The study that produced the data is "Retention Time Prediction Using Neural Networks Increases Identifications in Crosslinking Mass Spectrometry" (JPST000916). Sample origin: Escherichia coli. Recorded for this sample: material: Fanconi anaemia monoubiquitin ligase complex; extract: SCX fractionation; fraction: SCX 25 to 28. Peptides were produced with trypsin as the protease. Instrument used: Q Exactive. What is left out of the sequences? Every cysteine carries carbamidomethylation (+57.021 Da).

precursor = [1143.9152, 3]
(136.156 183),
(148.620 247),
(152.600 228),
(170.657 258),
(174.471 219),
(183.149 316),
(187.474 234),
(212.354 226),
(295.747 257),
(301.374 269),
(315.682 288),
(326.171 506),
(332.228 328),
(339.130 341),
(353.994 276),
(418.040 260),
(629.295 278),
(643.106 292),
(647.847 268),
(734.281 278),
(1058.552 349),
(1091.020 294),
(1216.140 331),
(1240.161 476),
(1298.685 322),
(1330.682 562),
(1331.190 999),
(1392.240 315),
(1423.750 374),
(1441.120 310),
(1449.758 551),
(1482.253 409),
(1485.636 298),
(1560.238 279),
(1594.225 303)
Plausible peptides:
#1 SGNPLDSVTQM(+15.99)GAQVSHGQLETILNYIDIGKK: 60%
#2 anything else: 40%
Fragment ions: 332.228 y3 | 1216.140 y22(2+) | 1330.682 y24(2+) | 1423.750 y26(2+) | 1298.685 y24-64(2+) | 339.130 b4-17 | 1331.190 y24(2+) M+1